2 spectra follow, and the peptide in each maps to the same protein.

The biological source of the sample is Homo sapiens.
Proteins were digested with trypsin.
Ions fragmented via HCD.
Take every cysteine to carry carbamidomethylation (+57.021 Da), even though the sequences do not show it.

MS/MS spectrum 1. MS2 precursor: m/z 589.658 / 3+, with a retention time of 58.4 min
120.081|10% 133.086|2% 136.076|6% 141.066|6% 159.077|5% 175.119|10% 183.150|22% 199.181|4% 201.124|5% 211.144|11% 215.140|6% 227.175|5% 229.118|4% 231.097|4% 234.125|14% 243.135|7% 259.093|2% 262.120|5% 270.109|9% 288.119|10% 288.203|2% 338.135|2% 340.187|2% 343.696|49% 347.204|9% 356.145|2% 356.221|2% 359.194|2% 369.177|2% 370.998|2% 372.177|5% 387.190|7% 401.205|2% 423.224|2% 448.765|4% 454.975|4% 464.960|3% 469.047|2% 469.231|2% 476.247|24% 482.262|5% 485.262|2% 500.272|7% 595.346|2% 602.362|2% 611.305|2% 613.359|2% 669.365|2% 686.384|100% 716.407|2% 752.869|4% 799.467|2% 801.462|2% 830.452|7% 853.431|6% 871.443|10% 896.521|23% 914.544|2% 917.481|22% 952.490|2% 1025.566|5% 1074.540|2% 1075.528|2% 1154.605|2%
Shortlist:
* GTEVLLEEPLPLETAR [confident]
Explained peaks: y1 = 175.12 | y3 = 347.20 | y4 = 476.25 | y6 = 686.38 | y6++ = 343.70 | y7 = 799.47 | y8 = 896.52 | y8++ = 448.77 | y9 = 1025.57 | y10 = 1154.61 | b2 = 159.08 | b3 = 288.12 | b4 = 387.19 | b5 = 500.27 | b6 = 613.36 | b8 = 871.44 | y6-NH3 = 669.37 | b2-H2O = 141.07 | b3-H2O = 270.11 | b4-H2O = 369.18 | b5-H2O = 482.26 | b6-H2O = 595.35 | b8-H2O = 853.43 | a4 = 359.19 | internal PL-CO = 183.15 | internal LL-CO = 199.18 | internal EV-CO = 201.12 | internal PL = 211.14 | internal LE-CO = 215.14 | internal LL = 227.18 | internal EV = 229.12 | internal TE = 231.10 | internal LE = 243.14 | internal EE = 259.09 | internal EEP-H2O = 338.14 | internal EPL = 340.19 | internal EEP = 356.15 | internal LLE = 356.22 | internal LEE = 372.18 | internal LEEP = 469.23 | internal LLEE = 485.26

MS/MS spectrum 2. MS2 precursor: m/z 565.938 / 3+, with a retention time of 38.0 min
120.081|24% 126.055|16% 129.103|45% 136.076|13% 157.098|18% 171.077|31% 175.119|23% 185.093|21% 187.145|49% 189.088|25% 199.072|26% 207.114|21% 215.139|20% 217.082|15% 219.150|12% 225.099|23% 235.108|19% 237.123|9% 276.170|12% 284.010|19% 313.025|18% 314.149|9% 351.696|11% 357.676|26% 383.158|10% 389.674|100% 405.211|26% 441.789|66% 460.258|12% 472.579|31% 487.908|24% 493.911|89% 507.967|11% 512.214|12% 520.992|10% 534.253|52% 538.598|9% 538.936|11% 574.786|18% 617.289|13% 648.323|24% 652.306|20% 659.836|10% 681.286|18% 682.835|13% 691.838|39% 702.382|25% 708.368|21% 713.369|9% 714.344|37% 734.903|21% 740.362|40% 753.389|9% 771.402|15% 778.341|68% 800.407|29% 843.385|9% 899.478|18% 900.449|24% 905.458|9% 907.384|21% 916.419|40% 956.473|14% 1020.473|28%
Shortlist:
* ESPSFKLEPM[Oxidation]ETER [confident]
Explained peaks: y1 = 175.12 | y3 = 405.21 | y4 = 534.25 | y5 = 681.29 | y6 = 778.34 | y6++ = 389.67 | y7 = 907.38 | y8 = 1020.47 | y9++ = 574.79 | y10++ = 648.32 | y11++ = 691.84 | y12++ = 740.36 | y12+++ = 493.91 | b2 = 217.08 | y5-CH4SO = 617.29 | y6-CH4SO = 714.34 | y6-CH4SO++ = 357.68 | y7-CH4SO = 843.39 | y8-CH4SO = 956.47 | y11-CH4SO++ = 659.84 | y11-H2O++ = 682.84 | y12-CH4SO++ = 708.37 | b2-H2O = 199.07 | b4-H2O = 383.16 | b7-H2O = 771.40 | b8-H2O = 900.45 | a2 = 189.09 | internal PSFK = 460.26 | internal PSFKLE = 702.38 | imm. F = 120.08

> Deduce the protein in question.
Zinc finger protein 263 (ZNF263, O14978).

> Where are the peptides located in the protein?
GTEVLLEEPLPLETAR (136-151), ESPSFKLEPMETER (152-165).

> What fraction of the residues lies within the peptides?
The protein has 683 residues and they cover 30 of them (4%).